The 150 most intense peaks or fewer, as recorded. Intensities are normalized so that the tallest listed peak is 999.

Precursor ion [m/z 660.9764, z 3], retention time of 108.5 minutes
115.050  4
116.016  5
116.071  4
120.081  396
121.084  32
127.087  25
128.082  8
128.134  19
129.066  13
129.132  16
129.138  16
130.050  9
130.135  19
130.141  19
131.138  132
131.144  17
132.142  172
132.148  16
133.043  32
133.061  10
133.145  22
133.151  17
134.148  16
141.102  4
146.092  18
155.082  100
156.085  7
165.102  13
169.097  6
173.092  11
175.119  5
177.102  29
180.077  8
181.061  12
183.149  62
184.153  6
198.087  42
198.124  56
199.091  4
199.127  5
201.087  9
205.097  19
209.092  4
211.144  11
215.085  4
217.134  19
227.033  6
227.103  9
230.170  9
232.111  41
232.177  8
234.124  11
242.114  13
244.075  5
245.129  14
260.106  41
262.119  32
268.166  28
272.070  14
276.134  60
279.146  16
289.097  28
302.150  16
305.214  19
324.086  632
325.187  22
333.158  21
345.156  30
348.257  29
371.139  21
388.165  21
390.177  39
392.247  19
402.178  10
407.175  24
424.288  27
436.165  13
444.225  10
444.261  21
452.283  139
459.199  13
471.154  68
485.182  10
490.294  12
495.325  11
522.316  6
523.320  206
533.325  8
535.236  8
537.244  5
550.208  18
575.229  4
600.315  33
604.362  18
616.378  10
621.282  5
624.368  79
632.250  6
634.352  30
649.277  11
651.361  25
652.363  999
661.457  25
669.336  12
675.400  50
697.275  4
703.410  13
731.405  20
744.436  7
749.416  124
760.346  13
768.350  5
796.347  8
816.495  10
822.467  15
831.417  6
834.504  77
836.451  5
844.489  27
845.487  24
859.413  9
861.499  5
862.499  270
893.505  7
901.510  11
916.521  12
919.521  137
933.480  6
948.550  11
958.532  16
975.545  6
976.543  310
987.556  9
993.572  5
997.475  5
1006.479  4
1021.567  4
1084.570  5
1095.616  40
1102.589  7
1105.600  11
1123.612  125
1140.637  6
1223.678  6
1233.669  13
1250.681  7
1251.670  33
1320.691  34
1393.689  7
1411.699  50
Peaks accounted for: [(115.050, "GG internal"), (120.081, "Imm-F"), (121.084, "Imm-F iso1"), (127.087, "PG-CO internal"), (128.134, "tag reporter"), (129.132, "tag reporter"), (129.138, "tag reporter"), (130.135, "tag reporter"), (130.141, "tag reporter"), (131.138, "tag reporter"), (131.144, "tag reporter"), (132.142, "tag reporter"), (132.148, "tag reporter"), (133.043, "Imm-C(cam)"), (133.145, "tag reporter"), (133.151, "tag reporter"), (134.148, "tag reporter"), (155.082, "PG internal"), (156.085, "PG internal iso1"), (173.092, "AE-CO internal"), (177.102, "GF-CO internal"), (183.149, "PI-CO internal"), (184.153, "PI-CO internal iso1"), (201.087, "AE internal"), (205.097, "GF internal"), (209.092, "EP-H2O internal"), (211.144, "PI internal"), (217.134, "FP-CO internal"), (227.033, "y2"), (227.103, "EP internal"), (232.111, "C[Carbamidomethyl]V-CO internal"), (245.129, "FP internal"), (260.106, "C[Carbamidomethyl]V internal"), (262.119, "GGF internal"), (268.166, "PIG internal"), (276.134, "FQ internal"), (289.097, "QC[Carbamidomethyl] internal"), (302.150, "FPG internal"), (305.214, "tag ion"), (324.086, "y3"), (325.187, "PIGG internal"), (333.158, "GFQ internal"), (388.165, "QC[Carbamidomethyl]V internal"), (390.177, "GGFQ internal"), (407.175, "C[Carbamidomethyl]VF internal"), (424.288, "a1"), (436.165, "FQC[Carbamidomethyl] internal"), (452.283, "b1"), (471.154, "y4"), (495.325, "a2"), (523.320, "b2"), (535.236, "FQC[Carbamidomethyl]V internal"), (600.315, "PIGGFQ internal"), (624.368, "a3"), (634.352, "b3-H2O"), (652.363, "b3"), (731.405, "b4-H2O"), (749.416, "b4"), (834.504, "a5"), (844.489, "b5-H2O"), (845.487, "b5-H2O iso1"), (862.499, "b5"), (901.510, "b6-H2O"), (919.521, "b6"), (948.550, "a7"), (958.532, "b7-H2O"), (976.543, "b7"), (1095.616, "a8"), (1105.600, "b8-H2O"), (1123.612, "b8"), (1223.678, "a9"), (1233.669, "b9-H2O"), (1251.670, "b9"), (1393.689, "b10-H2O"), (1411.699, "b10")]
Candidate peptides:
#1 [TMTpro]-FAEPIGGFQC[Carbamidomethyl]VFPGC[Trioxidation] 75%
Neutral mass: 1979.907 Da

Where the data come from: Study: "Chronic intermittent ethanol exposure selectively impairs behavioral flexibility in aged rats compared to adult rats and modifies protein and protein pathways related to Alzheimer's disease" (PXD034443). The origin of the sample is Rattus norvegicus. Experimental condition: material: hippocampus; time: aged (70 weeks old at start); tmt mix: ethanol gavage and water gavage rats; fraction: 4. Protease used: trypsin. Note that the instrument was Q Exactive HF.